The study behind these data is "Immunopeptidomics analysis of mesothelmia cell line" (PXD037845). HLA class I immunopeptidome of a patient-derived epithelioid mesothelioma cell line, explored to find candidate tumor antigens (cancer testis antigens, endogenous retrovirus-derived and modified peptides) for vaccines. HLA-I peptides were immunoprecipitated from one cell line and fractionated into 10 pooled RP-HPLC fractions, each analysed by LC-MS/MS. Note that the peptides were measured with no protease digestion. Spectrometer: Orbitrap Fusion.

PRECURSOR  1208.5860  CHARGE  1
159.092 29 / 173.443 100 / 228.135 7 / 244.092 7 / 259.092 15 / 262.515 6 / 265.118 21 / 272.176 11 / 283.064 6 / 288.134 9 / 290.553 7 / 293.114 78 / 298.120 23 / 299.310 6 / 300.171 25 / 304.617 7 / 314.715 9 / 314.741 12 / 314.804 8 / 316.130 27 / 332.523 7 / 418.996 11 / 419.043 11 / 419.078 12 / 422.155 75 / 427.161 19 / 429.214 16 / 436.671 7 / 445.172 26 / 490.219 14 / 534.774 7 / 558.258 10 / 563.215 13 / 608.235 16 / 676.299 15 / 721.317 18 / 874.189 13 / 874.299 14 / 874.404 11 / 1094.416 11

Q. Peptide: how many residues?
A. Length: 9 residues.

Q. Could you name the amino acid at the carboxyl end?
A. Leucine or isoleucine (L/I).

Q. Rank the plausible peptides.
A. YEEWLLNEI
Confidence: 95%

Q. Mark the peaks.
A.
- 159.092: immonium W
- 265.118: a2
- 293.114: b2
- 422.155: b3
- 427.161: internal-EEW-H2O
- 429.214: internal-EWL
- 445.172: internal-EEW
- 558.258: internal-EEWL
- 608.235: b4
- 721.317: b5

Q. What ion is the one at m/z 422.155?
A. The ion b3 accounts for m/z 422.155: the first 3 residues (YEE), charge 1+.

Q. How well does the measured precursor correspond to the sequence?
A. The mass error is +2.2 ppm, as the calculated m/z is 1208.5834.

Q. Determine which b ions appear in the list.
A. b2, b3, b4 and b5.